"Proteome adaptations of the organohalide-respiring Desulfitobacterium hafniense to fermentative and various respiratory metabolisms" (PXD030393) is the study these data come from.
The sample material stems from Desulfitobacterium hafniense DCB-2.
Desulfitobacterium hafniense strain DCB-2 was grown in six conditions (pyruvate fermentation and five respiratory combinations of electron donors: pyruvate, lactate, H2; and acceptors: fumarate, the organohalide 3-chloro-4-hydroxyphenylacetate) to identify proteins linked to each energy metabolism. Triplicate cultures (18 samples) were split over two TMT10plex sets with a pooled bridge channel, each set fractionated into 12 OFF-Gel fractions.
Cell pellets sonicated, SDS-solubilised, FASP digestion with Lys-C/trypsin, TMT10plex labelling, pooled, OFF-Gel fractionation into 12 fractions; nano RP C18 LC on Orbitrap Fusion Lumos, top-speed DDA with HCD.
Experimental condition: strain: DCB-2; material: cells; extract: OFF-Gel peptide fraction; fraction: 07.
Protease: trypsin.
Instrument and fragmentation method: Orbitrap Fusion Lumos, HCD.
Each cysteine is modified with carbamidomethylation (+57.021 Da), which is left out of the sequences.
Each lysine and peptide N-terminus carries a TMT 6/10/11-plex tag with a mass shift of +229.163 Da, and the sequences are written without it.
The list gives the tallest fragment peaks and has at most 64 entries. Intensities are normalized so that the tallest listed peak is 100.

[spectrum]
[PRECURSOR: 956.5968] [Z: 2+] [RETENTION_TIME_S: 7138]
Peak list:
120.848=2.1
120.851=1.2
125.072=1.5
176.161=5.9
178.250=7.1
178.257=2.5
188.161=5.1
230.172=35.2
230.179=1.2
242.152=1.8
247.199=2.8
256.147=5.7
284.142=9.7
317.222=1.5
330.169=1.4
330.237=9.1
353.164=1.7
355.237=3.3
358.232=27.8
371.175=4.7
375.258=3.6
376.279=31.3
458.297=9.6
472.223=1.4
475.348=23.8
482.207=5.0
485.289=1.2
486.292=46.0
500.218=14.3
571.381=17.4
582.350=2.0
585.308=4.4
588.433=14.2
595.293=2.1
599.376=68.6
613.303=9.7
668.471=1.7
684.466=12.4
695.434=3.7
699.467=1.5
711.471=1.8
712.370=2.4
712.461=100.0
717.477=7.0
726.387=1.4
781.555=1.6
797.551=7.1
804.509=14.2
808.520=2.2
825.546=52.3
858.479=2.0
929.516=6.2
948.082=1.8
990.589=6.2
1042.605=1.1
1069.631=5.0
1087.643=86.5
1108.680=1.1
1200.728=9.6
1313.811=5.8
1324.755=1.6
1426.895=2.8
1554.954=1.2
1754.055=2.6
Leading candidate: QQLLIPWSEIVK, 0.99
Mods: only the fixed ones | Chemical formula: C85[13C]8H152N18[15N]2O22 | Intensity explained: 91% | Cleavages seen: 11 of 11 | Source protein: Uncharacterized protein (Dhaf_0723, B8FW01) | Organism: Desulfitobacterium hafniense | Precursor neutral mass: 1911.179 Da
Assigned peaks: 230.17 [tag ion] | 242.15 [int. QL] | 256.15 [int. PW-28] | 284.14 [int. PW] | 330.17 [int. SEI] | 330.24 [a1] | 353.16 [int. PWS-18] | 355.24 [int. QLL] | 358.23 [b1] | 371.18 [int. PWS] | 376.28 [y1] | 458.30 [a2] | 475.35 [y2] | 486.29 [b2] | 500.22 [int. PWSE] | 571.38 [a3] | 582.35 [b3-17] | 588.43 [y3] | 599.38 [b3] | 613.30 [int. PWSEI] | 684.47 [a4] | 695.43 [b4-17] | 699.47 [y4-18] | 712.37 [int. PWSEIV] | 712.46 [b4] | 717.48 [y4] | 797.55 [a5] | 804.51 [y5] | 808.52 [b5-17] | 825.55 [b5] | 948.08 [prec-17^2] | 990.59 [y6] | 1069.63 [y7-18] | 1087.64 [y7] | 1108.68 [b7] | 1200.73 [y8] | 1313.81 [y9] | 1324.76 [b9] | 1426.90 [y10] | 1554.95 [y11]